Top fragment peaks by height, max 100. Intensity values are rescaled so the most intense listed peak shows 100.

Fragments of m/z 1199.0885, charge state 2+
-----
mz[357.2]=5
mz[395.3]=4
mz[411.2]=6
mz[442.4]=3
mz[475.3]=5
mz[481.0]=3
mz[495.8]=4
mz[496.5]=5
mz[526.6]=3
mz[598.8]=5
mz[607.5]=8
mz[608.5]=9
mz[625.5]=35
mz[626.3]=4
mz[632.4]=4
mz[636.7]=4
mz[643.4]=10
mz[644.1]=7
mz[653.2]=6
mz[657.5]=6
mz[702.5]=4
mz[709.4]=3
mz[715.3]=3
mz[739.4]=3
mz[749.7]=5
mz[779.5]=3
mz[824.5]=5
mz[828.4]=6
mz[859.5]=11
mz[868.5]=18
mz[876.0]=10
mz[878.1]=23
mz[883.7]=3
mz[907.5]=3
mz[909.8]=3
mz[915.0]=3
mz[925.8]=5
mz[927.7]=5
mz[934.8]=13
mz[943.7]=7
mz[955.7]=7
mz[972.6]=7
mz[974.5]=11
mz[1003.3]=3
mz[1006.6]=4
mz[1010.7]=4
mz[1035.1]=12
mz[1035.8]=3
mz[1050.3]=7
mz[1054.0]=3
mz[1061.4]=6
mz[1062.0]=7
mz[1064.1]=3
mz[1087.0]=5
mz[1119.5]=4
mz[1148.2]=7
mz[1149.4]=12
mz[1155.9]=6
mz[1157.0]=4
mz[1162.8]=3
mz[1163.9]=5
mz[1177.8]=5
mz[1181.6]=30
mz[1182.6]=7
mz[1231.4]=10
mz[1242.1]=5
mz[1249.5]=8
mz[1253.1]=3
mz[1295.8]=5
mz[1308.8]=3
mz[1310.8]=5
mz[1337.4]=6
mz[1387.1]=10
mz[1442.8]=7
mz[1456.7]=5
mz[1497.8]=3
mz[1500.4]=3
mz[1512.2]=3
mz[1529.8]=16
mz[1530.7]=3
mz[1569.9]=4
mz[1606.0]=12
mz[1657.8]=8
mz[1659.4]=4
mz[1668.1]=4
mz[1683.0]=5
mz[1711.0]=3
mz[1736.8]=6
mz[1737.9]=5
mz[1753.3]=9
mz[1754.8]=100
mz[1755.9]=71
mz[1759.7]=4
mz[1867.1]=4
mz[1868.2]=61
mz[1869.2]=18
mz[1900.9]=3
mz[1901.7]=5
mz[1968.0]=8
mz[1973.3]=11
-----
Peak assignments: 859.5 y7 | 974.5 y8 | 1442.8 y12 | 1529.8 y13 | 1657.8 y15 | 1754.8 y16 | 878.1 y16 2+ | 934.8 y17 2+ | 868.5 b9 | 955.7 b10 | 779.5 b8-H2O | 1308.8 a13 | 625.5 b6-H2O or y5-H2O | 643.4 y5 or b6 | 1530.7 y13 13C | 1755.9 y16 13C
Leading candidate: ETVTVLPGASFFSSDESFAMIR[Label:13C(6)]
P(correct): 99%
PTMs: a heavy SILAC label on R22
Molecular formula: C101[13C]6H163N25O35S
Calculated monoisotopic mass: 2396.1665 Da
Share of listed intensity explained: 38%
Protein: Succinyl-CoA:3-ketoacid coenzyme A transferase 1, mitochondrial (Oxct1, Q9D0K2)
Residues: 369-390
Organism: Mus musculus
Order not shown by the fragments: E1-V5, G8-A9, F11-S14, E16-R22

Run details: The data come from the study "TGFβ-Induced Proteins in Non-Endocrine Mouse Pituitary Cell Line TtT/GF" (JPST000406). The sample analysed here came from Mus musculus. Proteolysis was carried out with trypsin. Mass spectrometer: LTQ Orbitrap. Fragment tolerance: 0.5 m/z.